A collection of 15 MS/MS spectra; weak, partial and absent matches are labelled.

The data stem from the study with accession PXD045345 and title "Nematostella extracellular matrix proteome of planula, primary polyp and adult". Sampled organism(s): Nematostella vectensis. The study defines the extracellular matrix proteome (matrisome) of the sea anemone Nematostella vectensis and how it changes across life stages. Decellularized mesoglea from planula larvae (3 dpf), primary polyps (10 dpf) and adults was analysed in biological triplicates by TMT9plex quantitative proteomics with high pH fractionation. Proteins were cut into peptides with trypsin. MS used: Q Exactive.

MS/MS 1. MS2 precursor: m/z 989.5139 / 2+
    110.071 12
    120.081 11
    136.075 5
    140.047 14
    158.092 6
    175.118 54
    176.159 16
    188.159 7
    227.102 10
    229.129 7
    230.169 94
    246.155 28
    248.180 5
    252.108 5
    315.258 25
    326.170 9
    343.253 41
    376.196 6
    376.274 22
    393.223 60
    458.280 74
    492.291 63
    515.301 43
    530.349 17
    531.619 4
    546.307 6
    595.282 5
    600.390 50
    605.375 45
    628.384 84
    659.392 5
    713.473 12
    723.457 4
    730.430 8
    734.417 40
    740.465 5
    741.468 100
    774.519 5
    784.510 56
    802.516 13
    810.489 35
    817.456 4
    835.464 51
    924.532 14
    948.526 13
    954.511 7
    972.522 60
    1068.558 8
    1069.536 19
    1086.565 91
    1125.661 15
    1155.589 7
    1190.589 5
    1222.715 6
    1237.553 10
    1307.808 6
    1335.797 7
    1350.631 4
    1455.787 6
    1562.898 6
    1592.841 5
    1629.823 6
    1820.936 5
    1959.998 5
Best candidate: [+229.1629]-IDGILC[+47.9847]NHTEIVFAR
Reliability: probable
Observed mass: 1977.013 Da
Annotation:
H immonium 110.071
F immonium 120.081
y1-NH3+ 158.092
y1+ 175.118
y2-NH3+ 229.129
whole tag 230.169
y2+ 246.155
int(NH) 252.108
a1+ 315.258
b1+ 343.253
y3-NH3+ 376.196
y3+ 393.223
b2+ 458.280
y4+ 492.291
b3+ 515.301
a4+ 600.390
y5+ 605.375
b4+ 628.384
a5+ 713.473
b5-H2O+ 723.457
y6+ 734.417
b5+ 741.468
y7-H2O+ 817.456
y7+ 835.464
y8-H2O+ 954.511
y8+ 972.522
y9-H2O+ 1068.558
y9-NH3+ 1069.536
y9+ 1086.565
y10+ 1237.553
y11+ 1350.631

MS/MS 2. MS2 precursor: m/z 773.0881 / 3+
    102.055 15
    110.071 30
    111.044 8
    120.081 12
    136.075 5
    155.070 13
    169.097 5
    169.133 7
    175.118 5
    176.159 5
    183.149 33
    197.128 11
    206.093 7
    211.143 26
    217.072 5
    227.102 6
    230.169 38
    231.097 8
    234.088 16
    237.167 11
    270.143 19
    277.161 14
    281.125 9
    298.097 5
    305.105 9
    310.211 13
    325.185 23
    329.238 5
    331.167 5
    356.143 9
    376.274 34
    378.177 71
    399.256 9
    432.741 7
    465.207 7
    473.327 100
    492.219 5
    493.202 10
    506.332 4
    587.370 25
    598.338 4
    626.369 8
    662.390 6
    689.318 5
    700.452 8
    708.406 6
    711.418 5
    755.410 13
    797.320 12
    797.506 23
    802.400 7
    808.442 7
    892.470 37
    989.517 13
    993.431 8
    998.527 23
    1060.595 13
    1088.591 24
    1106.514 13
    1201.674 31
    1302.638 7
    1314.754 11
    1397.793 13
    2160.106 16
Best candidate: [+229.1629]-RAWAMAQAVTHYNNPK[+229.1629] selected as M+1
Reliability: possible
Observed mass: 2316.242 Da (M+1 peak)
Annotation:
H immonium 110.071
Y immonium 136.075
whole tag 230.169
y2++ 237.167
y1+ 376.274
y5++ 432.741
y2+ 473.327
y3+ 587.370

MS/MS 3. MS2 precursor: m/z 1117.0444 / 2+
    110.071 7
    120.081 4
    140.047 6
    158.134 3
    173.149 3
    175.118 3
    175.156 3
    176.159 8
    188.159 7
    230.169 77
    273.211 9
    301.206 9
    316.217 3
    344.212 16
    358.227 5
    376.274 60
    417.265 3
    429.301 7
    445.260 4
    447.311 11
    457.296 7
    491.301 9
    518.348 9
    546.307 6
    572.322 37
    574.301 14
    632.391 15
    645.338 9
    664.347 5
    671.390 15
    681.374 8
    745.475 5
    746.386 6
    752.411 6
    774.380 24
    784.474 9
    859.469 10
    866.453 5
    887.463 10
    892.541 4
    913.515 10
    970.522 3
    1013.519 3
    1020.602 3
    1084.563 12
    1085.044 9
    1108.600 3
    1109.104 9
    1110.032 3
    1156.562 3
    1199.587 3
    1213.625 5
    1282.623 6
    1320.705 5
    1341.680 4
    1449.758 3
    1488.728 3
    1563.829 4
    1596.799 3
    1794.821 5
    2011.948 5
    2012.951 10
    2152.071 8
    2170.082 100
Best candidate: [+229.1629]-AGSEAEIM[+15.9949]DAFNAW[+3.9949]DK[+229.1629]
Reliability: probable
Observed mass: 2232.074 Da
Annotation:
F immonium 120.081
whole tag 230.169
a1+ 273.211
b1+ 301.206
b2+ 358.227
y1+ 376.274
a3+ 417.265
b3+ 445.260
y2+ 491.301
a4+ 546.307
b4+ 574.301
b5+ 645.338
y3-NH3+ 664.347
y3+ 681.374
a6+ 746.386
y4+ 752.411
b6+ 774.380
a7+ 859.469
y5+ 866.453
b7+ 887.463
y6+ 1013.519
y7+ 1084.563
p-CH4SO++ 1085.044
b10-CH4SO+ 1156.562
y8+ 1199.587
y9-CH4SO+ 1282.623

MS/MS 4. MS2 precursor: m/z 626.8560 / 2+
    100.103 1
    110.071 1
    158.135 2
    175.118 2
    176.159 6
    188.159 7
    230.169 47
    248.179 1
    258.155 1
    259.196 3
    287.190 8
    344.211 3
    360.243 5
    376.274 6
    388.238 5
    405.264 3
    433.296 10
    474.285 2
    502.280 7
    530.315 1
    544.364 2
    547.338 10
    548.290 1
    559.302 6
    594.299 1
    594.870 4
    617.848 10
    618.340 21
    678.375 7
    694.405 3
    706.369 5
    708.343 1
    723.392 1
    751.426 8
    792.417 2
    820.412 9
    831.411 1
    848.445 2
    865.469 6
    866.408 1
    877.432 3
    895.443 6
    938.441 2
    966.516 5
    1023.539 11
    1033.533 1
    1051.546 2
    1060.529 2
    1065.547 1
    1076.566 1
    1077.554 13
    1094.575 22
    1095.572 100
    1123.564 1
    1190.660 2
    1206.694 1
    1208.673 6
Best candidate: [+229.1629]-GTNGFNGK[+229.1629]
Reliability: confident
Observed mass: 1251.697 Da
Annotation:
whole tag 230.169
a1+ 259.196
b1+ 287.190
a2+ 360.243
y1+ 376.274
b2+ 388.238
y2+ 433.296
a3+ 474.285
b3+ 502.280
y3-NH3+ 530.315
y3+ 547.338
b4+ 559.302
p-H2O++ 617.848
p-NH3++ 618.340
a5+ 678.375
y4+ 694.405
b5+ 706.369
y5+ 751.426
a6+ 792.417
b6+ 820.412
y6-NH3+ 848.445
y6+ 865.469
b7+ 877.432
y7+ 966.516

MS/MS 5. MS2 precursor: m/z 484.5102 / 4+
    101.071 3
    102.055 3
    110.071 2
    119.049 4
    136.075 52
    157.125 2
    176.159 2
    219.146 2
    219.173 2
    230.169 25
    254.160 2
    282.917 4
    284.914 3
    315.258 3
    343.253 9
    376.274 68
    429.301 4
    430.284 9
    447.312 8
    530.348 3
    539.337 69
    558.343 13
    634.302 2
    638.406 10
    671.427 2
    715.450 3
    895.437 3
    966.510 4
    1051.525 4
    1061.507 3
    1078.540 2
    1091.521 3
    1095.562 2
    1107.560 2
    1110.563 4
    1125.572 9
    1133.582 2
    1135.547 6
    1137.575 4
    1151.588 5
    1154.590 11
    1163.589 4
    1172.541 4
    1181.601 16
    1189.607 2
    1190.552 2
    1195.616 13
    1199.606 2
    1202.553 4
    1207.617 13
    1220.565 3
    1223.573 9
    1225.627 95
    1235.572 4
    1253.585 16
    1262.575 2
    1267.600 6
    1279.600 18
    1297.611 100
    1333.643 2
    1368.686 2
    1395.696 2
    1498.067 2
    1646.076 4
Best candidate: [+229.1629]-LSQLEGVTSDVYK[+229.1629], carrying a calcium ion in place of two protons (+37.947 Da) at an undetermined site
Reliability: probable
Observed mass: 1934.012 Da
Annotation:
Q immonium 101.071
Y immonium 136.075
whole tag 230.169
a1+ 315.258
b1+ 343.253
y1+ 376.274
b2+ 430.284
a3+ 530.348
y2+ 539.337
b3+ 558.343
y3+ 638.406
b4+ 671.427
b6+ 895.437
b8+ 1095.562
b10-H2O+ 1279.600
b10+ 1297.611

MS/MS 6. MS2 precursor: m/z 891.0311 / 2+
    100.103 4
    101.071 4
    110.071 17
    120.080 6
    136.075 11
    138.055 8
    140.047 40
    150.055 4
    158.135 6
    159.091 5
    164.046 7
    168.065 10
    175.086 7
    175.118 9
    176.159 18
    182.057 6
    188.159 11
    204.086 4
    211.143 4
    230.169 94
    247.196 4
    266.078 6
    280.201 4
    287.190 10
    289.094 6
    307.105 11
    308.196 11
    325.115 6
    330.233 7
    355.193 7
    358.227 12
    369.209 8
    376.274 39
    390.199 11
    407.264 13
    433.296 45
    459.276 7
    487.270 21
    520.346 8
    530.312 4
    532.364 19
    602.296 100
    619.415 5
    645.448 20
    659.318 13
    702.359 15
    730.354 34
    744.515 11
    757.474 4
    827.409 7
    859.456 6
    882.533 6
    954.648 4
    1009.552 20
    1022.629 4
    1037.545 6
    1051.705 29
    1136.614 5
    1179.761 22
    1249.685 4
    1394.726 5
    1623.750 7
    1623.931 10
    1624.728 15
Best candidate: [+229.1629]-GAEN[+0.9840]GAPPIVLVGK[+229.1629]
Reliability: confident
Observed mass: 1780.048 Da
Annotation:
int(PI) 211.143
whole tag 230.169
b1+ 287.190
int(PPI) 308.196
a2+ 330.233
b2+ 358.227
y1+ 376.274
int(PPIV) 407.264
y2+ 433.296
a3+ 459.276
b3+ 487.270
int(PPIVL) 520.346
y3+ 532.364
b4+ 602.296
int(PPIVLV) 619.415
y4+ 645.448
b5+ 659.318
a6+ 702.359
b6+ 730.354
y5+ 744.515
b7+ 827.409
y7+ 954.648
a9+ 1009.552
b9+ 1037.545
y8+ 1051.705
b10+ 1136.614
y10+ 1179.761
b11+ 1249.685

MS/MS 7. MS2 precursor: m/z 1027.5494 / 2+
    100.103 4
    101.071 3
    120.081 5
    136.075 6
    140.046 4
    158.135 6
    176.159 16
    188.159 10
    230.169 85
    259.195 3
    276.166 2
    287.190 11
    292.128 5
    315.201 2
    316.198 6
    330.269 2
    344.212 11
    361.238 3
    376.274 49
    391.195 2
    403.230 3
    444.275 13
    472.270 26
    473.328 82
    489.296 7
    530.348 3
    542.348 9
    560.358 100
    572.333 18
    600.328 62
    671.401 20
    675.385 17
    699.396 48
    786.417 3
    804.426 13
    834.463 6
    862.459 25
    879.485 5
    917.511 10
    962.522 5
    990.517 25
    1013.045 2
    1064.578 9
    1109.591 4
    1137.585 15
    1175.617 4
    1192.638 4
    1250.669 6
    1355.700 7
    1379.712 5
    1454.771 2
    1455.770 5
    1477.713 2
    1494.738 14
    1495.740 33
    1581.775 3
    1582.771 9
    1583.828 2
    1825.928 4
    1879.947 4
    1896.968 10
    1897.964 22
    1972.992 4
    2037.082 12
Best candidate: [+229.1629]-GGQQVYQFLEDSPK[+229.1629]
Reliability: confident
Observed mass: 2053.084 Da
Annotation:
Q immonium 101.071
F immonium 120.081
Y immonium 136.075
whole tag 230.169
a1+ 259.195
b1+ 287.190
int(YQ) 292.128
b2+ 344.212
y1+ 376.274
int(QVY) 391.195
a3+ 444.275
b3+ 472.270
y2+ 473.328
y3-H2O+ 542.348
y3+ 560.358
a4+ 572.333
b4+ 600.328
a5+ 671.401
y4+ 675.385
b5+ 699.396
y5-H2O+ 786.417
y5+ 804.426
a6+ 834.463
b6+ 862.459
y6+ 917.511
a7+ 962.522
b7+ 990.517
y7+ 1064.578
a8+ 1109.591
b8+ 1137.585
y8-NH3+ 1175.617
y8+ 1192.638
b9+ 1250.669
y9+ 1355.700
b10+ 1379.712
y10+ 1454.771
b11-NH3+ 1477.713
b11+ 1494.738
b12+ 1581.775

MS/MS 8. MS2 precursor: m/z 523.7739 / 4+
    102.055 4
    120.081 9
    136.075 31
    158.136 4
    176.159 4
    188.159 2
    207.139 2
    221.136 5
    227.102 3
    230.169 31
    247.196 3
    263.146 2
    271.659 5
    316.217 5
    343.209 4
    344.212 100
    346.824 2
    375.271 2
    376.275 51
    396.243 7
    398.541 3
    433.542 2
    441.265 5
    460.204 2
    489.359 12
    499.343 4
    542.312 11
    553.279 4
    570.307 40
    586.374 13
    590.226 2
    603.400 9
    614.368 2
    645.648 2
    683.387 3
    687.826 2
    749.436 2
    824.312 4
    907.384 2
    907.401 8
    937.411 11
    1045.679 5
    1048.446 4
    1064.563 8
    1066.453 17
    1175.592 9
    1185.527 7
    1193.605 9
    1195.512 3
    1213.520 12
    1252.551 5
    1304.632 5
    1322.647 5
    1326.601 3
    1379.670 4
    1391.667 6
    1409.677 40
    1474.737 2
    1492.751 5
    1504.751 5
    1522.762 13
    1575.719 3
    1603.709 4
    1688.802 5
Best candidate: [+229.1629]-NPELSEEFLYNIK[+229.1629] with a potassium ion in place of a proton (+37.956 Da); the site is not settled
Reliability: probable
Observed mass: 2091.066 Da
Annotation:
E immonium 102.055
F immonium 120.081
Y immonium 136.075
int(PE) 227.102
whole tag 230.169
a1+ 316.217
b1+ 344.212
y1+ 376.275
b2+ 441.265
y2+ 489.359
a3+ 542.312
b3-NH3+ 553.279
b3+ 570.307
y3-NH3+ 586.374
y3+ 603.400
b4+ 683.387
y4-NH3+ 749.436
b6+ 937.411
b7-H2O+ 1048.446
b7+ 1066.453
a8+ 1185.527
b8-H2O+ 1195.512
b8+ 1213.520
y8-H2O+ 1304.632
y8+ 1322.647
b9+ 1326.601
y9-H2O+ 1391.667
y9+ 1409.677
y10-H2O+ 1504.751
y10+ 1522.762
a11+ 1575.719
b11+ 1603.709

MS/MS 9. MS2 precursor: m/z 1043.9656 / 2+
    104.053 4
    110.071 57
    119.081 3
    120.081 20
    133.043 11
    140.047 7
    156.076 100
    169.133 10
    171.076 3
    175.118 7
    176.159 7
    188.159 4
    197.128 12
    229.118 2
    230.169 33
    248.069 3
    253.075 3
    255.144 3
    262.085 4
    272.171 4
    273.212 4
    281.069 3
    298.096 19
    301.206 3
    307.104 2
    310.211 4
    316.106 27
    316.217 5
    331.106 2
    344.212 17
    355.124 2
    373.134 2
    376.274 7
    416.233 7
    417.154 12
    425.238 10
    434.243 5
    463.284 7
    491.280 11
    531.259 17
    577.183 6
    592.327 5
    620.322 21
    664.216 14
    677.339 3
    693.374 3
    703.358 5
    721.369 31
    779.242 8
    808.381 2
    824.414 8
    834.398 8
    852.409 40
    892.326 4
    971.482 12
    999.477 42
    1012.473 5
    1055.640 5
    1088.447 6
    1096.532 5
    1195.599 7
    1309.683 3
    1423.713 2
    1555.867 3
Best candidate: [+229.1629]-NFETMFPVIDSC[+57.0215]TC[+57.0215]H
Reliability: confident
Observed mass: 2085.917 Da
Annotation:
M immonium 104.053
H immonium 110.071
F immonium 120.081
C(cam) immonium 133.043
y1+ 156.076
int(PV-CO) 169.133
int(PV) 197.128
int(ID) 229.118
whole tag 230.169
int(SC[+57.0215]) 248.069
int(C[+57.0215]T) 262.085
y2-H2O+ 298.096
int(PVI) 310.211
y2+ 316.106
a1+ 316.217
b1+ 344.212
y3+ 417.154
int(PVID) 425.238
a2+ 463.284
b2+ 491.280
y4+ 577.183
a3+ 592.327
b3+ 620.322
y5+ 664.216
a4+ 693.374
b4-H2O+ 703.358
b4+ 721.369
y6+ 779.242
a5+ 824.414
b5-H2O+ 834.398
b5+ 852.409
y7+ 892.326
a6+ 971.482
b6+ 999.477
y9+ 1088.447
b7+ 1096.532
b8+ 1195.599
b10+ 1423.713

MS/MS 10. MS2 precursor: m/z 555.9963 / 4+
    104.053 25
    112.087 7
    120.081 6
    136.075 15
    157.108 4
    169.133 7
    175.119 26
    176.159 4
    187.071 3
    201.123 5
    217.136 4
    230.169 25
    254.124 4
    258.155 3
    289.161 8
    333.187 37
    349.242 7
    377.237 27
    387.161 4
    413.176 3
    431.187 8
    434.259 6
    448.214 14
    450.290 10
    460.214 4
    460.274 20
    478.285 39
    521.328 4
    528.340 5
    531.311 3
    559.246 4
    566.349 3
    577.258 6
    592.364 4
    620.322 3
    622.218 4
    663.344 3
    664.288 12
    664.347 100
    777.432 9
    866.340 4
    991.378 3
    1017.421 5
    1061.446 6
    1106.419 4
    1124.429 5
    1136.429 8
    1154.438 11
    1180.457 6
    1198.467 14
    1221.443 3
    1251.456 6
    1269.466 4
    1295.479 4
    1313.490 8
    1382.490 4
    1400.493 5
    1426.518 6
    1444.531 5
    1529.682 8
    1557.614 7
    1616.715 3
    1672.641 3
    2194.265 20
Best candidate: [+229.1629]-FTADLMDYYGISEDGTR with a calcium ion in place of two protons (+37.947 Da) (unlocalised)
Reliability: probable
Observed mass: 2219.956 Da
Annotation:
M immonium 104.053
R-NH3 immonium 112.087
F immonium 120.081
Y immonium 136.075
y1-H2O+ 157.108
y1+ 175.119
int(AD) 187.071
int(IS) 201.123
whole tag 230.169
y2-H2O+ 258.155
y3+ 333.187
a1+ 349.242
b1+ 377.237
y4-NH3+ 431.187
y4+ 448.214
a2+ 450.290
b2-H2O+ 460.274
b2+ 478.285
a3+ 521.328
b3-H2O+ 531.311
y5-H2O+ 559.246
y5+ 577.258
y6+ 664.288
b4+ 664.347
b5+ 777.432
b7+ 1061.446
y11-H2O+ 1295.479
y11+ 1313.490
y12-H2O+ 1426.518
y12+ 1444.531
y13+ 1557.614
y14+ 1672.641

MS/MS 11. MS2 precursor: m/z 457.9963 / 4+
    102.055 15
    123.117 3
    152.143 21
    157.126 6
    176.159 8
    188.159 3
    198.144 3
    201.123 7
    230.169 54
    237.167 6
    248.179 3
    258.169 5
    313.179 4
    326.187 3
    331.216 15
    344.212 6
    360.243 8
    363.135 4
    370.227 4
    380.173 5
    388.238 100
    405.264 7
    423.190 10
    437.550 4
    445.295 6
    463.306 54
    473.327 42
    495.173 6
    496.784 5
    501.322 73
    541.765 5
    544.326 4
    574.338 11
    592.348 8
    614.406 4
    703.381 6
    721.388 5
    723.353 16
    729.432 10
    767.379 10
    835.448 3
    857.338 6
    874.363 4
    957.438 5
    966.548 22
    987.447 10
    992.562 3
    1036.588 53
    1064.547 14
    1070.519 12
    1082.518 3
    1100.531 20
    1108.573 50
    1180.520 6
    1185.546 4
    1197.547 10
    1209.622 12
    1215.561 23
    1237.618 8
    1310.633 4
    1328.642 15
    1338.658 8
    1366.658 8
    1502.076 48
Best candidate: [+229.1629]-TGILDILDEESK[+229.1629] with a calcium ion in place of two protons (+37.947 Da); the site is not settled
Reliability: probable
Observed mass: 1827.956 Da
Annotation:
E immonium 102.055
whole tag 230.169
b1+ 331.216
a2+ 360.243
b2-H2O+ 370.227
b2+ 388.238
y2-H2O+ 445.295
y2+ 463.306
a3+ 473.327
int(DILD[+37.9469]) 495.173
b3+ 501.322
y7-H2O++ 541.765
y3-H2O+ 574.338
y3+ 592.348
b4+ 614.406
y4-H2O+ 703.381
y4+ 721.388
b5+ 729.432
y5-NH3+ 857.338
y5+ 874.363
y6+ 987.447
y7-H2O+ 1082.518
y7+ 1100.531
b8+ 1108.573
y8-H2O+ 1197.547
a9+ 1209.622
y8+ 1215.561
b9+ 1237.618
y9-H2O+ 1310.633
y9+ 1328.642
a10+ 1338.658
b10+ 1366.658

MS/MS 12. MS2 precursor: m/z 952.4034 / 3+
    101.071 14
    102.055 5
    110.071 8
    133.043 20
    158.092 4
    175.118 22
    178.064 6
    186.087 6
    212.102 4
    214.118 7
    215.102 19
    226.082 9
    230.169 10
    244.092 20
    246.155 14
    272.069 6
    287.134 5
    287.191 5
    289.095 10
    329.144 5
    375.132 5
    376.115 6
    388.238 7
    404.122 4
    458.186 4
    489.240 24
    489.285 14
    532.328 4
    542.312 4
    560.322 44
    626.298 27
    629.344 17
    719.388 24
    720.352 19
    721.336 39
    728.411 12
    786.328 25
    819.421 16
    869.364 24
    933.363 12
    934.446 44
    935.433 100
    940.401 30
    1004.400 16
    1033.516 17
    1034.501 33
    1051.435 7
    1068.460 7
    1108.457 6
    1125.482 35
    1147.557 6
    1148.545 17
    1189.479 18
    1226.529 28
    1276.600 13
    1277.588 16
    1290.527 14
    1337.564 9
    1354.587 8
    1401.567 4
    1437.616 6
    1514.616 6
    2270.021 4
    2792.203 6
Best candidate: [+229.1629]-GTTAC[+57.0215]VDVN[+0.9840]EC[+57.0215]QTGQAM[+15.9949]C[+57.0215]HENAR
Reliability: probable
Competing matches: [+229.1629]-GTTAC[+57.0215]VDVNEC[+57.0215]Q[+0.9840]TGQAM[+15.9949]C[+57.0215]HENAR (unlikely)
Observed mass: 2854.188 Da
Annotation under the best match:
Q immonium 101.071
E immonium 102.055
H immonium 110.071
C(cam) immonium 133.043
y1-NH3+ 158.092
y1+ 175.118
int(GQ) 186.087
int(VD) 215.102
int(EN-H2O) 226.082
whole tag 230.169
int(EN) 244.092
y2+ 246.155
int(QTG) 287.134
b1+ 287.191
int(C[+57.0215]Q) 289.095
int(C[+57.0215]VD) 375.132
b2+ 388.238
y4+ 489.240
b3+ 489.285
a4+ 532.328
b4-H2O+ 542.312
b4+ 560.322
y5+ 626.298
b5+ 720.352
y6+ 786.328
b6+ 819.421
y7-CH4SO+ 869.364
y7+ 933.363
b7+ 934.446
y8-CH4SO+ 940.401
y8+ 1004.400
b8+ 1033.516
y9-CH4SO+ 1068.460
y10-CH4SO+ 1125.482
b9+ 1148.545
y10+ 1189.479
y11-CH4SO+ 1226.529
b10+ 1277.588
y11+ 1290.527
y12-CH4SO+ 1354.587
y12-NH3+ 1401.567
b11+ 1437.616
y13-CH4SO+ 1514.616

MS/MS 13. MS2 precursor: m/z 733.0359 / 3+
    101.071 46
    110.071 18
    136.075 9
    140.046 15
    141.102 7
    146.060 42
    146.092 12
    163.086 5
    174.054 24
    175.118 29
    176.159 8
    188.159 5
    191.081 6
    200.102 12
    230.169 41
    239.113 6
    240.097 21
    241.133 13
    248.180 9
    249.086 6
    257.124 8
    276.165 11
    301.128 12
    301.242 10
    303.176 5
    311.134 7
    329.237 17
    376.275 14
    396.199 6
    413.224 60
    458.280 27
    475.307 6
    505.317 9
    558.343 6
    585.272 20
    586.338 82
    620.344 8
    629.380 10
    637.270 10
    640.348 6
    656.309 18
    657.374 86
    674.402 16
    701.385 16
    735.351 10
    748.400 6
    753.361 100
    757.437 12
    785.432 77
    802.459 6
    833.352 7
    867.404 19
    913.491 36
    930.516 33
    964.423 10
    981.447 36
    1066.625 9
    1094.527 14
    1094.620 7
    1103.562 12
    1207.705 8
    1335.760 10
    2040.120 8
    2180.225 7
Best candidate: [+229.1629]-VEQAQQW[+3.9949]LNNPAGDHTR
Reliability: probable
Observed mass: 2196.086 Da
Annotation:
Q immonium 101.071
H immonium 110.071
y1+ 175.118
int(QA) 200.102
whole tag 230.169
int(HT) 239.113
int(QQ) 257.124
y2+ 276.165
a1+ 301.242
b1+ 329.237
y3-NH3+ 396.199
y3+ 413.224
b2+ 458.280
a3+ 558.343
y5+ 585.272
b3+ 586.338
a4+ 629.380
b4-NH3+ 640.348
y6+ 656.309
b4+ 657.374
y7-H2O+ 735.351
y7+ 753.361
a5+ 757.437
b5+ 785.432
y8+ 867.404
b6+ 913.491
y9-NH3+ 964.423
y9+ 981.447
y10+ 1094.527
b7+ 1103.562

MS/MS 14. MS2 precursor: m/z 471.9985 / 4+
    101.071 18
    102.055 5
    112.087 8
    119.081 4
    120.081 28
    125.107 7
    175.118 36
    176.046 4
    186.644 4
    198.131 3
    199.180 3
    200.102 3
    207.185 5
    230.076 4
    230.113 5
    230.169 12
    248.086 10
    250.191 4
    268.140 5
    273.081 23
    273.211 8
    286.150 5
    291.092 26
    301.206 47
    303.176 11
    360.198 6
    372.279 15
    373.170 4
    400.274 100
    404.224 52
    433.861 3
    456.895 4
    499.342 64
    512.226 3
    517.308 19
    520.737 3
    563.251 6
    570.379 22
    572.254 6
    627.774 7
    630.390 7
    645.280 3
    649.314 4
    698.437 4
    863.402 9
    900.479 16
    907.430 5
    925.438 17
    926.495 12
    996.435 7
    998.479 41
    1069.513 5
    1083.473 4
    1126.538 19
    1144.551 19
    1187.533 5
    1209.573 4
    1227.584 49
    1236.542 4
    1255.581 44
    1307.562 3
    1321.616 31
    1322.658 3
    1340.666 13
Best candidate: [+229.1629]-AVVAQFDAGELITQR with a calcium ion in place of two protons (+37.947 Da) (unlocalised)
Reliability: probable
Observed mass: 1883.965 Da
Annotation:
Q immonium 101.071
E immonium 102.055
R-NH3 immonium 112.087
F immonium 120.081
y1+ 175.118
int(AQ) 200.102
int(TQ) 230.113
whole tag 230.169
a1+ 273.211
y2-NH3+ 286.150
b1+ 301.206
y2+ 303.176
a2+ 372.279
b2+ 400.274
y3+ 404.224
b3+ 499.342
y9-NH3++ 512.226
y4+ 517.308
y9++ 520.737
b4+ 570.379
y5+ 630.390
b5+ 698.437
b7+ 998.479
b8+ 1069.513
b9+ 1126.538
y10+ 1187.533
a10+ 1227.584
b10+ 1255.581

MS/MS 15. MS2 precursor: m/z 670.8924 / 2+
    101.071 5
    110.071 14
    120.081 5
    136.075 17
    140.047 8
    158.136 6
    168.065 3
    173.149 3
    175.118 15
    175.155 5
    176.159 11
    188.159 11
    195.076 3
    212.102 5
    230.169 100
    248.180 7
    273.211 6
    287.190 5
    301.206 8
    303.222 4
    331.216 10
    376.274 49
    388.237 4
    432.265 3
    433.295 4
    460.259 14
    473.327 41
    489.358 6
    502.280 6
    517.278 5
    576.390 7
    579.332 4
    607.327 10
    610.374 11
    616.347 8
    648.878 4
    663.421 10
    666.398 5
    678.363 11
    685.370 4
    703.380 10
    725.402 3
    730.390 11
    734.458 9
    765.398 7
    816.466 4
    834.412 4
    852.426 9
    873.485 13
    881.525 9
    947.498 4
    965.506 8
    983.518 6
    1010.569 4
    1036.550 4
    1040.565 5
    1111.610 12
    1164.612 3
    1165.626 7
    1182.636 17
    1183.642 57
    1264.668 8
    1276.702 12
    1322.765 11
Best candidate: [+229.1629]-ASNLDSFK[+229.1629] selected as M+1
Reliability: probable
Observed mass: 1339.770 Da (M+1 peak)
Annotation:
F immonium 120.081
whole tag 230.169
a1+ 273.211
b1+ 301.206
y1+ 376.274
b2+ 388.237
b3+ 502.280
y3+ 610.374
y4+ 725.402
b5+ 730.390